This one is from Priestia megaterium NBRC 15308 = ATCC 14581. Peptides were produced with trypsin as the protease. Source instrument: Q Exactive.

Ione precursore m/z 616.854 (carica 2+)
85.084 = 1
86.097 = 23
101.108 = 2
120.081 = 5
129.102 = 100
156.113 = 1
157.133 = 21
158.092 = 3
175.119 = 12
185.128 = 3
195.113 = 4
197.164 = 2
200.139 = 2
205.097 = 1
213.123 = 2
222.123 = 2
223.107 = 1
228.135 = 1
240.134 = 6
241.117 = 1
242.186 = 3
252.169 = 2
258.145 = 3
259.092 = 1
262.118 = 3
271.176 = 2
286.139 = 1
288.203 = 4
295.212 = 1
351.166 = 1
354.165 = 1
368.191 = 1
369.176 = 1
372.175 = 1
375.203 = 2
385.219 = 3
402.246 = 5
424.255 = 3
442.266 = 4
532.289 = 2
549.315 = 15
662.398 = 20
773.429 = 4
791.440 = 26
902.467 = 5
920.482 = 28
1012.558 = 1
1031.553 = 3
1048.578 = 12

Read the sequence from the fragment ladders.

Converting the precursor at m/z 616.854 (2+) to neutral mass gives 1231.693 Da.

y series, C-terminal residue first, counted from water plus a proton (19.018):
y1 175.119: +156.101 = R
y2 288.203: +113.084 = L/I
y3 402.246: +114.043 = N
y4 549.315: +147.069 = F
y5 662.398: +113.083 = L/I
y6 791.440: +129.042 = E
y7 920.482: +129.042 = E
y8 1048.578: +128.096 = K
Spacing between the final y ion and MH+: 184.12 = perhaps A + L/I (order unknown)

Beginning at a proton (1.007), read the b ions from the N-terminus:
b2 185.128: +184.121 = perhaps A + L/I (order unknown)
b4 442.266: +257.138 = perhaps E + K, or R + T (order unknown)

Sequence with mass gaps: <184.121>KEELFNLR. I and L are not distinguished.

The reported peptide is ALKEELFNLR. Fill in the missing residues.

Gap 184.121 -> AL (184.121)
The whole peptide comes to 1231.692 Da, against 1231.693 measured.

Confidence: very high
Labelled peaks:
mz,ion
86.097,L/I immonium
101.108,K immonium
120.081,F immonium
157.133,a2
158.092,y1-NH3
175.119,y1
185.128,b2
200.139,int. NL-CO
228.135,int. NL
240.134,int. KE-H2O
242.186,int. LK
258.145,int. KE
259.092,int. EE
262.118,int. FN
271.176,y2-NH3
288.203,y2
295.212,b3-H2O
354.165,int. EEL-H2O
372.175,int. EEL
375.203,int. LFN
385.219,y3-NH3
402.246,y3
424.255,b4-H2O
442.266,b4
532.289,y4-NH3
549.315,y4
662.398,y5
773.429,y6-H2O
791.440,y6
902.467,y7-H2O
920.482,y7
1031.553,y8-NH3
1048.578,y8